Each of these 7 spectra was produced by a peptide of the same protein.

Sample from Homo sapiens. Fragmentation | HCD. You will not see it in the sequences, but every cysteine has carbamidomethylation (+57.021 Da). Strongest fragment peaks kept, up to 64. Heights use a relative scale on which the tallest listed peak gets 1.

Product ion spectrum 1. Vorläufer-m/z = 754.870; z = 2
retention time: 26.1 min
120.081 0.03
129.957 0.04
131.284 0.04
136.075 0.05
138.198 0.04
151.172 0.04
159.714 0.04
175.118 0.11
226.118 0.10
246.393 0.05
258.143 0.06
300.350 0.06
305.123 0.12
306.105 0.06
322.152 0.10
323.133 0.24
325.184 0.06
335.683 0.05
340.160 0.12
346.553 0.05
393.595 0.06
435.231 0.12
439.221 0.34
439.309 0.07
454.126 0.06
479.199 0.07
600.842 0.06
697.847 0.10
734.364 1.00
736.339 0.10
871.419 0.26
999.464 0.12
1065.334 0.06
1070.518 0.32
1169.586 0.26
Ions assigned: 175.118: y1 +R | 435.231: y3 +PY | 734.364: y6 +PMA | 871.419: y7 +H | 999.464: y8 +Q | 1070.518: y9 +A | 1169.586: y10 +V | 697.847: y12²⁺ +PQ | 340.160: b3 +NPQ | 439.221: b4 +V | 322.152: b3-H2O | 323.133: b3-NH3 | 226.118: PQ internal | 325.184: PQV internal | 136.075: imm(Y)
Top hit: NPQVAQHPMAPYR
How sure: 99%

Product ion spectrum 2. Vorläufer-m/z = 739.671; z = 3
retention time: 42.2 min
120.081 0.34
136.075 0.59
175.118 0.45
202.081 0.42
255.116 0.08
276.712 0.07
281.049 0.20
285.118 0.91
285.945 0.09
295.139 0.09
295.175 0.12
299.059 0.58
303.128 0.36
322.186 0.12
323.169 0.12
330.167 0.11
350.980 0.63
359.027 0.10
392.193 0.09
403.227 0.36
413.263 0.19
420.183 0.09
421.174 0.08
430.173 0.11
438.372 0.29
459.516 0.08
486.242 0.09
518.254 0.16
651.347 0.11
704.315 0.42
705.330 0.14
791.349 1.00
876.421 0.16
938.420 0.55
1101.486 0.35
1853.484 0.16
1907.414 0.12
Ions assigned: 175.118: y1 +R | 403.227: y3 +LD | 518.254: y4 +D | 704.315: y6 +GE | 791.349: y7 +S | 938.420: y8 +F | 1101.486: y9 +Y | 876.421: y16²⁺ | 202.081: b2 +SN | 303.128: b3 +T | 285.118: b3-H2O | 323.169: PGPA internal | 120.081: imm(F) | 136.075: imm(Y)
Top hit: SNTYPGPASLQYFSGEDLDR
How sure: 99%

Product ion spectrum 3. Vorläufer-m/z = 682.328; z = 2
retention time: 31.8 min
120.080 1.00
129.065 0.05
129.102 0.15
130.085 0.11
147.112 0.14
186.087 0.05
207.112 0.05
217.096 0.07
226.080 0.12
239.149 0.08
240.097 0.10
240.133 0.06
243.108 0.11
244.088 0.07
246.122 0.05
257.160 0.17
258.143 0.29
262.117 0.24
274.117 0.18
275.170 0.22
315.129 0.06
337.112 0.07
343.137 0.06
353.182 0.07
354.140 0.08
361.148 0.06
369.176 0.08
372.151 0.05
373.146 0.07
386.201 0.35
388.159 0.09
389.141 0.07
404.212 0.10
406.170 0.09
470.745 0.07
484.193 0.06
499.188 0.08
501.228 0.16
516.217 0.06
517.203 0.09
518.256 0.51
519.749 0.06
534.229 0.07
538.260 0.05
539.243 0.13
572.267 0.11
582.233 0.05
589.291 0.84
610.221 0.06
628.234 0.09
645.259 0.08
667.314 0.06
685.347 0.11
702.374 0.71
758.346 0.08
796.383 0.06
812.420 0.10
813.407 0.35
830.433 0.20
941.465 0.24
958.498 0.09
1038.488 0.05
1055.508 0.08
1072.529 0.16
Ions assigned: 147.112: y1 +K | 275.170: y2 +Q | 404.212: y3 +E | 518.256: y4 +N | 589.291: y5 +A | 702.374: y6 +L | 830.433: y7 +Q | 958.498: y8 +Q | 1072.529: y9 +N | 406.170: b4 | 534.229: b5 +Q | 129.102: y1-H2O | 130.085: y1-NH3 | 257.160: y2-H2O | 258.143: y2-NH3 | 386.201: y3-H2O | 501.228: y4-NH3 | 572.267: y5-NH3 | 685.347: y6-NH3 | 812.420: y7-H2O | 813.407: y7-NH3 | 941.465: y8-NH3 | 470.745: y8-H2O²⁺ | 1055.508: y9-NH3 | 274.117: b3-H2O | 388.159: b4-H2O | 389.141: b4-NH3 | 516.217: b5-H2O | 517.203: b5-NH3 | 645.259: b6-NH3 | 758.346: b7-NH3 | 186.087: AN internal | 243.108: NQ internal | 262.117: FN internal | 315.129: ANE internal | 354.140: NEQ-H2O internal | 372.151: NEQ internal | 120.080: imm(F)
Top hit: GSFNQQLANEQK
How sure: 99%

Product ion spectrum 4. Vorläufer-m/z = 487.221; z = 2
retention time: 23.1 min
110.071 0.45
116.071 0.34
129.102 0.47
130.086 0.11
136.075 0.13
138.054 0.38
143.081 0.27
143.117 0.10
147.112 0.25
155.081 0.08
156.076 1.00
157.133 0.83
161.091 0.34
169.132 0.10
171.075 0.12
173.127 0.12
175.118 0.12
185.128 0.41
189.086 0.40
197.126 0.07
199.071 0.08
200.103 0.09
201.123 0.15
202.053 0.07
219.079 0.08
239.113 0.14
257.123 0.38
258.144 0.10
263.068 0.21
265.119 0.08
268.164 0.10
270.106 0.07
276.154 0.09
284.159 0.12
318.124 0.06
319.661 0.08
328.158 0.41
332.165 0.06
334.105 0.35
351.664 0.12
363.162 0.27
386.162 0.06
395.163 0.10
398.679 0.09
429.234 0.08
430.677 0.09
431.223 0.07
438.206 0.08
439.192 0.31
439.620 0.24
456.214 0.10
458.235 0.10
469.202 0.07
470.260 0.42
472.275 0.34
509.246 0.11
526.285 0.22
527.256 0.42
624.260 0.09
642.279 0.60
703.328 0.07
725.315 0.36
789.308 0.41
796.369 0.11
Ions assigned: 156.076: y1 +H | 257.123: y2 +T | 328.158: y3 +A | 456.214: y4 +Q | 527.256: y5 +A | 642.279: y6 +D | 789.308: y7 +M[Oxidation] | 395.163: y7²⁺ | 430.677: y8²⁺ +A | 185.128: b2 +LA | 332.165: b3 +M[Oxidation] | 239.113: y2-H2O | 438.206: y4-H2O | 439.192: y4-NH3 | 509.246: y5-H2O | 624.260: y6-H2O | 725.315: y7-CH4SO | 363.162: y7-CH4SO²⁺ | 386.162: y7-H2O²⁺ | 398.679: y8-CH4SO²⁺ | 268.164: b3-CH4SO | 157.133: a2 | 200.103: AQ internal | 219.079: AM[Oxidation] internal | 263.068: M[Oxidation]D internal | 334.105: AM[Oxidation]D internal | 110.071: imm(H)
Top hit: LAM[Oxidation]DAQATH
How sure: 99%

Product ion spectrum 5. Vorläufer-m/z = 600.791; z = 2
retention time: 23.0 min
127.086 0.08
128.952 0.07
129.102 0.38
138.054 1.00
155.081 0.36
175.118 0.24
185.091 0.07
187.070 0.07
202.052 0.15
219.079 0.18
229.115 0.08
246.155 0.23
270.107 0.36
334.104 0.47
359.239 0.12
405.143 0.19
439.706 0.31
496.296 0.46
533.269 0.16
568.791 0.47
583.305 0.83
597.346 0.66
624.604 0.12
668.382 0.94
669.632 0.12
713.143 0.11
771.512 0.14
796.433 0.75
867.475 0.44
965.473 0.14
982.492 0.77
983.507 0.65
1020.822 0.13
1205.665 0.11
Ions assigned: 175.118: y1 +R | 246.155: y2 +A | 359.239: y3 +L | 496.296: y4 +H | 597.346: y5 +T | 668.382: y6 +A | 796.433: y7 +Q | 867.475: y8 +A | 982.492: y9 +D | 219.079: b2 +AM[Oxidation] | 334.104: b3 +D | 405.143: b4 +A | 965.473: y9-NH3 | 155.081: b2-CH4SO | 270.107: b3-CH4SO | 568.791: p-CH4SO²⁺ | 187.070: DA internal
Top hit: AM[Oxidation]DAQATHLAR
How sure: 99%

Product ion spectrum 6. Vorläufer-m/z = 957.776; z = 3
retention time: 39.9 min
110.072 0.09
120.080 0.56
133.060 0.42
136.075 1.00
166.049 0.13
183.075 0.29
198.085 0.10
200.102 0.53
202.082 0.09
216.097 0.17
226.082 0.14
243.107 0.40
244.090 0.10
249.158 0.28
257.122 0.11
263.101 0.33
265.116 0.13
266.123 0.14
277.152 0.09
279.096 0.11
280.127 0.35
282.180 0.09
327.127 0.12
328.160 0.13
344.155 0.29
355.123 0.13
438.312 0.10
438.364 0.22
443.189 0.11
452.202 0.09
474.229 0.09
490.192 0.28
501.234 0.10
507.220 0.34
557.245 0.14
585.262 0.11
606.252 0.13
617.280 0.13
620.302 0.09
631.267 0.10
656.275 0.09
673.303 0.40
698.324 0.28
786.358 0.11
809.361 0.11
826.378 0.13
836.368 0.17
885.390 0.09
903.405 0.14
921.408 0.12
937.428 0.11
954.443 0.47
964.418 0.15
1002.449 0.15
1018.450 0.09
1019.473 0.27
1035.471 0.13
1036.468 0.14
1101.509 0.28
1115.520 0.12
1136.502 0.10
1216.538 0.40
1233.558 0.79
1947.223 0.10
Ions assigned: 133.060: y1 +N | 280.127: y2 +F | 673.303: y5 +HQQ | 836.368: y6 +Y | 964.418: y7 +Q | 1035.471: y8 +A | 1136.502: y9 +T | 1233.558: y10 +P | 617.280: y10²⁺ | 200.102: b2 +AQ | 328.160: b3 +Q | 443.189: b4 +D | 606.252: b5 +Y | 1019.473: b9 | 263.101: y2-NH3 | 656.275: y5-NH3 | 1018.450: y8-NH3 | 1216.538: y10-NH3 | 183.075: b2-NH3 | 1002.449: b9-NH3 | 1115.520: b10-NH3 | 198.085: TN-H2O internal | 202.082: NS internal | 216.097: TN internal | 243.107: NQ internal | 244.090: QD internal | 249.158: YL-CO internal | 257.122: QQ internal | 265.116: YT internal | 266.123: HQ internal | 277.152: YL internal | 279.096: DY internal | 344.155: TNQ internal | 507.220: YTNQ internal | 557.245: QYHQ internal | 698.324: PTAQYH internal | 110.072: imm(H) | 120.080: imm(F) | 136.075: imm(Y) | 1036.468: y8 iso1
Top hit: AQQDYLNSVIYTNQPTAQYHQQFN
How sure: 99%

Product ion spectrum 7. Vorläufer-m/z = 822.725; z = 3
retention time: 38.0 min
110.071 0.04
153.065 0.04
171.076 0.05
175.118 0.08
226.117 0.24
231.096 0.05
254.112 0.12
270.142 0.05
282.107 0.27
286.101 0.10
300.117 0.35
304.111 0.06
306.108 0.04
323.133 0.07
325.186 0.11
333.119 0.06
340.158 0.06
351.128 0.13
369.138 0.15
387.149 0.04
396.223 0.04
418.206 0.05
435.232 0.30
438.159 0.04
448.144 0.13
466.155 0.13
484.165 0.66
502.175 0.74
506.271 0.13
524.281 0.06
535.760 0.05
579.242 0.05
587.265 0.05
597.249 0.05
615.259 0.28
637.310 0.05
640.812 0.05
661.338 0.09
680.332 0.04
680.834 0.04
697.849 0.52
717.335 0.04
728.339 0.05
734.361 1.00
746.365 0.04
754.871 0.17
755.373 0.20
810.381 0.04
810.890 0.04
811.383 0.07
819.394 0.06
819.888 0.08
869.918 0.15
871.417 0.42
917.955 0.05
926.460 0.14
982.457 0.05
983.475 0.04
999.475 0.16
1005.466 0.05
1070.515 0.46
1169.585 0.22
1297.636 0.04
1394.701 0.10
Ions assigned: 175.118: y1 +R | 435.232: y3 +PY | 506.271: y4 +A | 637.310: y5 +M | 734.361: y6 +P | 871.417: y7 +H | 999.475: y8 +Q | 1070.515: y9 +A | 535.760: y9²⁺ | 1169.585: y10 +V | 1297.636: y11 +Q | 1394.701: y12 +P | 697.849: y12²⁺ | 754.871: y13²⁺ +N | 819.394: y14²⁺ +E | 869.918: y15²⁺ +T | 926.460: y16²⁺ +L | 300.117: b3 +[Gln->pyro-Glu]-QST | 387.149: b4 +S | 502.175: b5 +D | 615.259: b6 +L | 728.339: b7 +L | 418.206: y3-NH3 | 717.335: y6-NH3 | 982.457: y8-NH3 | 640.812: y11-NH3²⁺ | 746.365: y13-NH3²⁺ | 810.381: y14-H2O²⁺ | 282.107: b3-H2O | 369.138: b4-H2O | 484.165: b5-H2O | 597.249: b6-H2O | 811.383: b8-H2O | 171.076: a2 | 587.265: a6 | 226.117: PQ internal | 231.096: TE internal | 286.101: TSD-H2O internal | 304.111: TSD internal | 325.186: PQV internal | 340.158: NPQ internal | 396.223: PQVA internal | 524.281: PQVAQ internal | 661.338: PQVAQH internal | 110.071: imm(H) | 755.373: y13²⁺ iso1 | 810.890: y14-H2O²⁺ iso1
Top hit: [Gln->pyro-Glu]-QSTSDLLTENPQVAQHPMAPYR
How sure: 99%

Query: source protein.
RIB43A-like with coiled-coils protein 1 (RIBC1, Q8N443).

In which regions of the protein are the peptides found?
SNTYPGPASLQYFSGEDLDR (130-149), LAMDAQATH (190-198), AMDAQATHLAR (191-201), QSTSDLLTENPQVAQHPMAPYR (247-268), NPQVAQHPMAPYR (256-268), GSFNQQLANEQK (340-351), AQQDYLNSVIYTNQPTAQYHQQFN (352-375).

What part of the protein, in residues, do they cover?
90 of 379 amino acid residues (24%).